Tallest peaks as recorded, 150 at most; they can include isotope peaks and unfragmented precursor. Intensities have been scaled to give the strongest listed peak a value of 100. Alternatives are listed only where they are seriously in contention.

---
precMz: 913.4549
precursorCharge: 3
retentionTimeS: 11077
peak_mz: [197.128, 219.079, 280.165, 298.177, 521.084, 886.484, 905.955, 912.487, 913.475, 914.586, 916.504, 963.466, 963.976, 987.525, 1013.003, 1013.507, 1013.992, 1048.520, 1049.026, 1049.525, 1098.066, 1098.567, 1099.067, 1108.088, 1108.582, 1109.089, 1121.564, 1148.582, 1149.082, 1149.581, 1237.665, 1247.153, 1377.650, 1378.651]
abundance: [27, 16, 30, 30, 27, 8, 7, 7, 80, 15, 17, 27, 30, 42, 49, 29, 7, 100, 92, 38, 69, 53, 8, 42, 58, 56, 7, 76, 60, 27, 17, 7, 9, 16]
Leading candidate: DMPVTVAVDSNGESVHITGPALWQSK
Confidence: low
Close rivals: DMPVTVAVDSNGESVHITGPAIWQSK (low)
I/L variants: identical fragment masses.
Matched peaks, taking the likeliest candidate:
197.128  int PV
219.079  a2
280.165  int PVT-H2O
298.177  int PVT
886.484  y8
905.955  y17 2+
963.466  y18 2+
963.976  y18 2+ 13C
987.525  y9
1013.003  y19 2+
1013.507  y19 2+ 13C
1048.520  y20 2+
1049.026  y20 2+ 13C
1049.525  y20 2+ 13C2
1098.066  y21 2+
1098.567  y21 2+ 13C
1099.067  y21 2+ 13C2
1148.582  y22 2+
1149.082  y22 2+ 13C
1149.581  y22 2+ 13C2
1237.665  y11

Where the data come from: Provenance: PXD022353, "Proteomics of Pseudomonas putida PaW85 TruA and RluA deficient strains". The sample is from Pseudomonas putida KT2440. Sample details: strain: PaW85 (KT2440 isogenic); material: whole cells; genotype: wild type; medium: M9 glucose + casamino acids; time: mid-log phase. Proteolysis: trypsin. MS used: LTQ Orbitrap XL.